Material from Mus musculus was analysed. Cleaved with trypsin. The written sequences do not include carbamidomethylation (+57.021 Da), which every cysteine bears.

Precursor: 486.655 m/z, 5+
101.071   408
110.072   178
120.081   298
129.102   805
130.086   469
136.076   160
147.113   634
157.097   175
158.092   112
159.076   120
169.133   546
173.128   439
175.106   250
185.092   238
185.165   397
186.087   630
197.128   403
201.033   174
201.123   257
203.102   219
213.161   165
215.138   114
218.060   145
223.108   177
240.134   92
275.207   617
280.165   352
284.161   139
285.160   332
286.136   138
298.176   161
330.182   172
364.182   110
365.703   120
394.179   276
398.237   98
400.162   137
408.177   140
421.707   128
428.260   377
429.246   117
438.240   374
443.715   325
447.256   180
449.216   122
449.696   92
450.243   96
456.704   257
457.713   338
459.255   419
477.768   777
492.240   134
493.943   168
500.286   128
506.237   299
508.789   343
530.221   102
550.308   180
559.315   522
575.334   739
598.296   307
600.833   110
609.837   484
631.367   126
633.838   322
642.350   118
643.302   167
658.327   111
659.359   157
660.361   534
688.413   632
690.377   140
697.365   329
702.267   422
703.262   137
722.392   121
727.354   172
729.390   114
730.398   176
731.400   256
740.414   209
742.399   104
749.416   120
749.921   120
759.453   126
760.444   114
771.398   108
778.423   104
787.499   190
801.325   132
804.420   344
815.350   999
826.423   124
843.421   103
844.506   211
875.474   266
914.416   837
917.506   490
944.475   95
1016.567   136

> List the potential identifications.
* GCFHAEIVPVTTTVLNDKGDKK, probability 0.99

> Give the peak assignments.
  147.113 y1 +K
  275.207 y2 +K
  447.256 y4 +GD
  690.377 y6 +DK
  804.420 y7 +N
  917.506 y8 +L
  459.255 y8++
  1016.567 y9 +V
  508.789 y9++
  559.315 y10++ +T
  609.837 y11++ +T
  660.361 y12++ +T
  218.060 b2 +GC
  702.267 b6
  815.350 b7 +I
  408.177 b7++
  914.416 b8 +V
  457.713 b8++
  506.237 b9++ +P
  129.102 y1-H2O
  130.086 y1-NH3
  429.246 y4-H2O
  550.308 y10-H2O++
  600.833 y11-H2O++
  749.416 y14-H2O++
  280.165 internal PVT-H2O
  298.176 internal PVT
  110.072 imm(H)
  120.081 imm(F)
  749.921 y14-H2O++ isotope